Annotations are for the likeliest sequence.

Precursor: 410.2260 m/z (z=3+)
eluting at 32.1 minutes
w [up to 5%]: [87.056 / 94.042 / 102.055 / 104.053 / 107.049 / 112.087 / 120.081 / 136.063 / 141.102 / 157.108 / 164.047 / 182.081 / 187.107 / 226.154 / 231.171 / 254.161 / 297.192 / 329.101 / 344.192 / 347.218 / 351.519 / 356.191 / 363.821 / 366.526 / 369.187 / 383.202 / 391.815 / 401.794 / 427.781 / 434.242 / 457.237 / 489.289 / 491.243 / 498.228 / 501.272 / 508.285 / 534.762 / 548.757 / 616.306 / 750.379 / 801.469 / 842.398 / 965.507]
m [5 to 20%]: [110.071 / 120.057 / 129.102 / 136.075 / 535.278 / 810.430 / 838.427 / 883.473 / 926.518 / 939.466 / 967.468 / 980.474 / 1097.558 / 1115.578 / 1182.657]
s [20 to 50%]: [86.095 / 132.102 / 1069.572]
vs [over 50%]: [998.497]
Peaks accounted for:
- y1 +L, 132.10
- y2 +V, 231.17
- b2 +RP, 254.16
- b3 +E, 383.20
- b4 +D, 498.23
- b7 +RTK, 883.47
- b8 +D, 998.50
- b9 +V, 1097.56
- b6-H2O++, 369.19
- b8-NH3++, 491.24
- a9, 1069.57
- Imm-L/I, 86.10
- Imm-E, 102.06
- Imm-R-NH3, 112.09
Proposed sequence: RPEDRTKDVL
Confidence: confident
Mods: none; Chemical formula: C51H89N17O18; Calculated mass: 1227.6571 Da; Share of listed intensity explained: 53%; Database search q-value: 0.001; Protein match: TBC1 domain family member 20 (TBC1D20, Q96BZ9); Protein positions: 350-359; Species: Homo sapiens; Order taken from the database: R1-P2, R5-K7

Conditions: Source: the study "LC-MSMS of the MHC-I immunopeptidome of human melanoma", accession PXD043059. Sampled organism(s): Homo sapiens. The sample: extract: MHC class I immunoprecipitated peptides. There was no protease digestion in this experiment. The instrument was orbitrap.